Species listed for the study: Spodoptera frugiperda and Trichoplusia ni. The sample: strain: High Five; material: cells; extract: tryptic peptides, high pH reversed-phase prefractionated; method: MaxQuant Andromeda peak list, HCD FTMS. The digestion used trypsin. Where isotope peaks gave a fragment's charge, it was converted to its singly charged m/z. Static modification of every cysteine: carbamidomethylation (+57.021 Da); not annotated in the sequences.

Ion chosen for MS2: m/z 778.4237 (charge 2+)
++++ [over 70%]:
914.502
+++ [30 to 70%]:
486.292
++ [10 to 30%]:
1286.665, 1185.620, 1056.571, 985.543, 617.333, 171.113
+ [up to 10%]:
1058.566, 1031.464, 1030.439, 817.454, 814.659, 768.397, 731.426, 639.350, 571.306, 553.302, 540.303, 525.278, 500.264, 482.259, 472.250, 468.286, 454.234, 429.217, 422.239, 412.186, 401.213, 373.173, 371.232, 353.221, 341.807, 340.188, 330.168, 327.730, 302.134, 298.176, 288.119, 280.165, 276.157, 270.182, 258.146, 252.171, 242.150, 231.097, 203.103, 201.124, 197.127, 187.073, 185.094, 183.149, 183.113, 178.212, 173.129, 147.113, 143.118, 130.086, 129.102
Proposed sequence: GLVTEAAPSIMPLEK
Assignment confidence: 99%
Also possible: none in contention
Mods: none | Chemical formula: C69H118N16O22S | Monoisotopic mass: 1554.8327 Da | Precursor error: +0.1 ppm | Bond coverage: 11 of 14 | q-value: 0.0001 | Source protein: E3 ubiquitin-protein ligase RNF10 (LOC113491708, A0A7E5V8P1) | Position in protein: 282-296 | Species: Trichoplusia ni | Precursor neutral mass: 1554.833 Da
Fragment matches: 147.11 y1; 276.16 y2; 486.29 y4; 617.33 y5; 817.45 y7; 914.50 y8; 985.54 y9; 1056.57 y10; 1185.62 y11; 1286.67 y12; 171.11 b2; 270.18 b3; 371.23 b4; 571.31 b6; 129.10 y1-18; 130.09 y1-17; 258.15 y2-18; 468.29 y4-18; 252.17 b3-18; 353.22 b4-18; 482.26 b5-18; 553.30 b6-18; 143.12 a2; 173.13 int. VT-28; 183.11 int. VT-18; 185.09 int. PS; 201.12 int. VT; 203.10 int. TE-28; 231.10 int. TE; 280.17 int. PSI-18; 298.18 int. PSI; 302.13 int. TEA; 330.17 int. VTE; 340.19 int. PLE; 373.17 int. TEAA; 429.22 int. PSIM; 639.35 int. PSIMPL